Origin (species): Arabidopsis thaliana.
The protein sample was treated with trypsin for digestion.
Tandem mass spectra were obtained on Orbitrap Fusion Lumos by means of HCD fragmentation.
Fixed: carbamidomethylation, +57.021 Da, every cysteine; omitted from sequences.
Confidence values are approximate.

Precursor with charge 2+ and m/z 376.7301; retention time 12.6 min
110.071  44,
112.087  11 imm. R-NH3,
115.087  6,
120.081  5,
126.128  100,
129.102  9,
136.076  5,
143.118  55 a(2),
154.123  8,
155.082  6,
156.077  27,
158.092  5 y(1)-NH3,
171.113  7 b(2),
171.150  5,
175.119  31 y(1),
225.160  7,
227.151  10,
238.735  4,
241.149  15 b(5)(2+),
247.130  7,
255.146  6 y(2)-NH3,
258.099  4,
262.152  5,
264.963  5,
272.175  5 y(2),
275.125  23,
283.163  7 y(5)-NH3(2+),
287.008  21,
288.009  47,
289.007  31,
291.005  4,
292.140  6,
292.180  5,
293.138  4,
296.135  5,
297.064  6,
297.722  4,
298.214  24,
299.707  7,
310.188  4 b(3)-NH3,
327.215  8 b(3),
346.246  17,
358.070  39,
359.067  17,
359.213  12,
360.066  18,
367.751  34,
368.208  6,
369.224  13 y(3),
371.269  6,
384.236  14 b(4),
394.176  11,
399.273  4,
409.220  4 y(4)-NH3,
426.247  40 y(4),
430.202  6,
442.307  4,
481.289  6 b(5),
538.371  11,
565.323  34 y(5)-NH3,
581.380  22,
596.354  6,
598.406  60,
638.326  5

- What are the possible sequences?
  GIRGPPR (prob. 98%)

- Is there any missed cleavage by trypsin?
  Cleavage was missed after R3, for a total of 1.

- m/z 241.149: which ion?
  The ion b(5)(2+) accounts for m/z 241.149: the first 5 residues (GIRGP), charge 2+.

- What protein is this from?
  Large ribosomal subunit protein eL31z (RPL31A, Q9SLL7), residues 67 to 73 (other genes whose proteins hold it: 5).